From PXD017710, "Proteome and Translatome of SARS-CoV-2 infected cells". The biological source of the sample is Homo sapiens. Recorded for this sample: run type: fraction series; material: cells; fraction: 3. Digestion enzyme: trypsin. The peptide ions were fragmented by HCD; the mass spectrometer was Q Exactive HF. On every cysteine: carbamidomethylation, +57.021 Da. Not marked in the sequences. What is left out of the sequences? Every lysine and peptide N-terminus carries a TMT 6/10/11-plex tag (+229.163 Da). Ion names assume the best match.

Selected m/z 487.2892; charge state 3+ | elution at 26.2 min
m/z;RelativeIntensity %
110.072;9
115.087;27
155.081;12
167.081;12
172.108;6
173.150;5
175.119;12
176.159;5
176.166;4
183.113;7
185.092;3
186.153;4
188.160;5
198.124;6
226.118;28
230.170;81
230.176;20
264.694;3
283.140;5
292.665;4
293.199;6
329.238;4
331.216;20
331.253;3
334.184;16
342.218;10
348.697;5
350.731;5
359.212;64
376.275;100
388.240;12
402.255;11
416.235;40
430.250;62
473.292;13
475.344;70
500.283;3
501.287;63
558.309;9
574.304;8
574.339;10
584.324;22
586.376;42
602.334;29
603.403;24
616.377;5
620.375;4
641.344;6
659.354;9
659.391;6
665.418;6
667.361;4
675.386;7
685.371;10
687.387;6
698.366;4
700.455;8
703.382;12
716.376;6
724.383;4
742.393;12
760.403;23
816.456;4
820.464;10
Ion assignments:
| m/z | ion |
|---|---|
| 376.275 | y1 +K |
| 475.344 | y2 +V |
| 603.403 | y3 +Q |
| 700.455 | y4 +P |
| 350.731 | y4^2 |
| 359.212 | b1 +E |
| 430.250 | b2 +A |
| 501.287 | b3 +A |
| 602.334 | b4 +T |
| 703.382 | b5 +T |
| 760.403 | b6 +G |
| 586.376 | y3-NH3 |
| 342.218 | y4-NH3^2 |
| 584.324 | b4-H2O |
| 685.371 | b5-H2O |
| 742.393 | b6-H2O |
| 331.216 | a1 |
| 402.255 | a2 |
| 473.292 | a3 |
| 574.339 | a4 |
| 675.386 | a5 |
| 155.081 | internal-GP |
| 198.124 | internal-PQ-CO |
| 226.118 | internal-PQ |
| 283.140 | internal-GPQ |
| 230.170 | intact tag |
Assignment: EAATTGPQVK (high)
Chemical formula: C58[13C]8H112N14[15N]2O20 | Precursor mass error: +0.7 ppm | Bond coverage: 9 of 9 | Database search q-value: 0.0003 | Species: Homo sapiens | Neutral mass: 1458.846 Da | Order taken from the database: none